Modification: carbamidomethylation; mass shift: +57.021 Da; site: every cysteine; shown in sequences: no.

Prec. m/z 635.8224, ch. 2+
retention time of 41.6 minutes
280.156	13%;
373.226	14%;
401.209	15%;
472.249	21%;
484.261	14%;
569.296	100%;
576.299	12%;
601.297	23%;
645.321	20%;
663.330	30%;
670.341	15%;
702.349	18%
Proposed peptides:
1. EAPVGFTPPQLD [80%]
2. something unlisted [20%]
Neutral mass: 1269.630 Da
Marked peaks:
mz,ion
569.30,y5
601.30,b6
472.25,y4
702.35,b7
670.34,y6

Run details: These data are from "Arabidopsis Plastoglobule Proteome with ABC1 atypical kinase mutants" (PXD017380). The sample was obtained from Arabidopsis thaliana. Sample details: strain: Col-0; time: 2.5 weeks growth; medium: soil, 16 hour photoperiod. Digestion was done with trypsin. Data acquired on Q Exactive.